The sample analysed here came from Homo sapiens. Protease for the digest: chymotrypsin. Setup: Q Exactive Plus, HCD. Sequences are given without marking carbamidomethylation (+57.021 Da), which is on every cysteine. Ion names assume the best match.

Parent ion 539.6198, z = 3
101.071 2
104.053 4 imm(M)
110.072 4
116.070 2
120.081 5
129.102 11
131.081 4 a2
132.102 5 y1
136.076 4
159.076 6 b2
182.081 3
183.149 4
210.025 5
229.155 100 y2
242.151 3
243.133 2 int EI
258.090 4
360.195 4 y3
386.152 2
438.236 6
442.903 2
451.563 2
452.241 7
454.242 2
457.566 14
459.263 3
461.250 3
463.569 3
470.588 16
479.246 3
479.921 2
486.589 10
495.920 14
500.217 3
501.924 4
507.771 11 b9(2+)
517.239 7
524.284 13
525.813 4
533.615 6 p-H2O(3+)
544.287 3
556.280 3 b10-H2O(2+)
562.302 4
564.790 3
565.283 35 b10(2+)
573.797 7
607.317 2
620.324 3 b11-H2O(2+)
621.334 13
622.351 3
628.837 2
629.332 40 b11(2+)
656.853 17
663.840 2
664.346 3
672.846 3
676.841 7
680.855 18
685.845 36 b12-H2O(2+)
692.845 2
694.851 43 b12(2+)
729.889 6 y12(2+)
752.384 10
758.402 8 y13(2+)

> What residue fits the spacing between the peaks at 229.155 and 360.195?
That is a gap of 131.040, so it matches methionine (M) (residue mass 131.040).

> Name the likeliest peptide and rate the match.
TGSEIRVRDDKMPL - confident, 99%